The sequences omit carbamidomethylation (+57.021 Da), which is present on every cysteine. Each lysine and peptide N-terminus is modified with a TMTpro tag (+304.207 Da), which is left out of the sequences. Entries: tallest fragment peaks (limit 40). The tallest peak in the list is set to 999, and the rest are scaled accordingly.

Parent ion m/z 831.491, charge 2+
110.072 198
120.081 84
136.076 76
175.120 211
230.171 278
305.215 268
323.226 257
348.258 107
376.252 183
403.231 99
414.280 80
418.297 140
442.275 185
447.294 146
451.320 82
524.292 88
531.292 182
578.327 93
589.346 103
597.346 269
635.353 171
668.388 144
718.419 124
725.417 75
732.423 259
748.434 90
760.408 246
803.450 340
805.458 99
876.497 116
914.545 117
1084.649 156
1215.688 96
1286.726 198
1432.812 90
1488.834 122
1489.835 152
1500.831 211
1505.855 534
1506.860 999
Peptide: AAMGLGAQGLILSR [0.99]
Monoisotopic mass: 1660.9619 Da
Intensity explained: 27%
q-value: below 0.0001
Protein: 2-hydroxyacyl-CoA lyase 2 (Ilvbl, Q8BU33)
Taxon: Mus musculus
Precursor neutral mass: 1660.967 Da
Residues the ladder does not order: Q8-S13
Marked peaks:
- 175.120: y1
- 305.215: tag ion
- 348.258: a1
- 376.252: b1
- 447.294: b2
- 578.327: b3
- 635.353: b4
- 748.434: b5
- 805.458: b6
- 876.497: b7
- 914.545: y9
- 1084.649: y11
- 1215.688: y12
- 1286.726: y13

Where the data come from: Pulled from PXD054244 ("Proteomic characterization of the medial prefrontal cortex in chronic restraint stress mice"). Source organism: Mus musculus. Conditions of this sample: material: medial prefrontal cortex. Protein digestion was performed with trypsin. Run on Orbitrap Fusion Lumos.